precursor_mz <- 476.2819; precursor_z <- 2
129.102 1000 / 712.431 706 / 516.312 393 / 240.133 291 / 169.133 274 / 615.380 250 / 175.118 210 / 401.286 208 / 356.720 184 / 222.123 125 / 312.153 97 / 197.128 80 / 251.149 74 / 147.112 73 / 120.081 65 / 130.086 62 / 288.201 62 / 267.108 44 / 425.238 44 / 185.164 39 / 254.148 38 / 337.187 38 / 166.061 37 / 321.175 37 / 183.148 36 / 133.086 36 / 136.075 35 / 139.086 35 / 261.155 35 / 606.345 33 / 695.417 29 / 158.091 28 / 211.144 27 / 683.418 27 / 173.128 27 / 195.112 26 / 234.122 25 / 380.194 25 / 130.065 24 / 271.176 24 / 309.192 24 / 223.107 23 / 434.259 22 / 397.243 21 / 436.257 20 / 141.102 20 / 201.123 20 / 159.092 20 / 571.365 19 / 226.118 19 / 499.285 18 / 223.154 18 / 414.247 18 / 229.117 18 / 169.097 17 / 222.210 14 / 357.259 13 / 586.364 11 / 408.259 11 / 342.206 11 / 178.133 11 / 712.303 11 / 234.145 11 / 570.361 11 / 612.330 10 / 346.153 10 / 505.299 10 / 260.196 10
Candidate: [Gln->pyro-Glu]-QKPVDLLR (prob. 0.99)
Modified residues: cyclisation to pyroglutamate on the N-terminus
Formula: C43H74N12O12
Theoretical neutral mass: 950.5549 Da
Mass error: -6.0 ppm
Bonds covered: 6 of 7
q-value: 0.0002
From protein: 1-phosphatidylinositol 4,5-bisphosphate phosphodiesterase gamma-2 (Plcg2, Q8CIH5)
Position in protein: 969-976
Organism: Mus musculus
Precursor neutral mass: 950.549 Da
Labelled peaks: 175.118 [y1], 288.201 [y2], 401.286 [y3], 516.312 [y4], 615.380 [y5], 712.431 [y6], 356.720 [y6++], 240.133 [b2], 337.187 [b3], 436.257 [b4], 158.091 [y1-NH3], 271.176 [y2-NH3], 499.285 [y4-NH3], 222.123 [b2-H2O], 223.107 [b2-NH3], 309.192 [a3], 408.259 [a4], 169.133 [int PV-CO], 197.128 [int PV], 201.123 [int DL-CO], 229.117 [int DL], 312.153 [int PVD], 425.238 [int PVDL]

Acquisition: Species of origin: Mus musculus. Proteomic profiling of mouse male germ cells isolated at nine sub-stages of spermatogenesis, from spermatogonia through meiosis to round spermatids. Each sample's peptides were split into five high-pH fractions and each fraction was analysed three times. Conditions of this sample: material: male germ cells; fraction: fraction 4. The protease used was trypsin. Acquired on Q Exactive HF with HCD.